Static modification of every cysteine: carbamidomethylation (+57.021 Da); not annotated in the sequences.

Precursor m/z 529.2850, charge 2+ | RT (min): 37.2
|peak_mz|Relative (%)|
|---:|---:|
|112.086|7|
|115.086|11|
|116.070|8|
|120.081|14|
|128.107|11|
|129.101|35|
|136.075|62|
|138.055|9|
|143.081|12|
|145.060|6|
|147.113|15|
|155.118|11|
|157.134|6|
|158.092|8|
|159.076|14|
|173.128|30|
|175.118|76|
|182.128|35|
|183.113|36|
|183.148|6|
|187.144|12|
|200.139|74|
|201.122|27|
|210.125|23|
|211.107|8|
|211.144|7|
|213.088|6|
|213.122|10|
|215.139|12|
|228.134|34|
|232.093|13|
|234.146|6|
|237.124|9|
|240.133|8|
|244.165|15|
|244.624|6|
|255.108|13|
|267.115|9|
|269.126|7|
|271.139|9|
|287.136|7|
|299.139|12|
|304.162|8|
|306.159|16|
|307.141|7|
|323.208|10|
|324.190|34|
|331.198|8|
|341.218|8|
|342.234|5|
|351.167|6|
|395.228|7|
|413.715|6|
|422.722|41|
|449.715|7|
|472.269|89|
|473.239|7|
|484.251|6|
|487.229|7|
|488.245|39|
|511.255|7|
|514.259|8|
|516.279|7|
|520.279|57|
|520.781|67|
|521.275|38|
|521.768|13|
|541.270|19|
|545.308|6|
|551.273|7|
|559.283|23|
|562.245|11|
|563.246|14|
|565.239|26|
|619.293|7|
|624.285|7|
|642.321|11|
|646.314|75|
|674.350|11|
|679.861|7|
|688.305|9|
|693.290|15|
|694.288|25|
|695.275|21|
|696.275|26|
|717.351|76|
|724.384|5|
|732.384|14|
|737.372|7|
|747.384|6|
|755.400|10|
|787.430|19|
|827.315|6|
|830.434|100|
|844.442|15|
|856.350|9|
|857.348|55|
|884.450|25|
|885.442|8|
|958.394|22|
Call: QVLASAPTDR, probability 0.99
Molecular formula: C44H76N14O16
Bonds covered: 6 of 9
Stretches of unproven order: Q1-V2, P7-D9
Ion assignments:
y1	175.12
y4	488.25
y5	559.28
y6	646.31
y7	717.35
y8	830.43
b2	228.13
b3	341.22
y1-NH3	158.09
y5-H2O	541.27
y5-H2O++	271.14
b2-H2O	210.13
b2-NH3	211.11
b3-H2O	323.21
b3-NH3	324.19
b4-NH3	395.23
a2	200.14
precursor-H2O++	520.28
imm(R-NH3)	112.09
precursor-H2O++ 13C	520.78

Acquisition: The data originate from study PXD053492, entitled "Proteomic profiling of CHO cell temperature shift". Material from Cricetulus griseus was analysed. Conditions of this sample: strain: CHO-K1 (monoclonal antibody producing); material: cells; medium: SFM-II; treatment: 37 °C (no shift). The protease used was trypsin. Instrument: Orbitrap Eclipse (fragmentation by HCD).